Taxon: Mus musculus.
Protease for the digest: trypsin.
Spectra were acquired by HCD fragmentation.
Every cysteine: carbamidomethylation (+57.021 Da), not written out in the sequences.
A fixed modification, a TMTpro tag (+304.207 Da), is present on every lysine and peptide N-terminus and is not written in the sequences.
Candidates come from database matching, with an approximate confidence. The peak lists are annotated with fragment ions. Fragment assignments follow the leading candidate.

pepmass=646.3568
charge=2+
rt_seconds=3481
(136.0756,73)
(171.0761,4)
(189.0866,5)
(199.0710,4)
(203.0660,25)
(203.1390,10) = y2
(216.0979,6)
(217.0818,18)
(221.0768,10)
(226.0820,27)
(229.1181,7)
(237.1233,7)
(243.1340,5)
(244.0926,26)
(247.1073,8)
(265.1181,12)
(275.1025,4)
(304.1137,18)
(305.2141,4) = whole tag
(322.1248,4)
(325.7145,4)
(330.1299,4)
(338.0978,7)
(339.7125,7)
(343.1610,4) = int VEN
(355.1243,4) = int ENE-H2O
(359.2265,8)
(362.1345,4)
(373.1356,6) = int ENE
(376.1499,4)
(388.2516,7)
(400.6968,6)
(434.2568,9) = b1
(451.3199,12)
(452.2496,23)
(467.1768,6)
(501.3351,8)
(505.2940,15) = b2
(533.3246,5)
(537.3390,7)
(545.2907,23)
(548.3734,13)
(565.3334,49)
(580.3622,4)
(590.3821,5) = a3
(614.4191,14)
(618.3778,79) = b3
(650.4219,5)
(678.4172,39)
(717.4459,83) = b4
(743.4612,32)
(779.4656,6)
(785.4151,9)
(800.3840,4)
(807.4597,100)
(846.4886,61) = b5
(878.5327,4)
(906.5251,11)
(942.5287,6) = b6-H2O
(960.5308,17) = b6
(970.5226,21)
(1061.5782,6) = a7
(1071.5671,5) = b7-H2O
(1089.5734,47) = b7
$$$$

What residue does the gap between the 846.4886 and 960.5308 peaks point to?
Taking the difference yields 114.0422, in agreement with asparagine (N), residue mass 114.0429.

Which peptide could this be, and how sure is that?
EALVENEIA (high)

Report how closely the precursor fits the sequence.
The calculated m/z equals 646.3569; accordingly, the error equals -0.1 ppm.

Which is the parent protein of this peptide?
Calcium/calmodulin-dependent protein kinase type 1B (Pnck, Q9QYK9), residues 55 to 63.

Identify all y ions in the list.
y2.

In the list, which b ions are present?
b1, b2, b3, b4, b5, b6 and b7.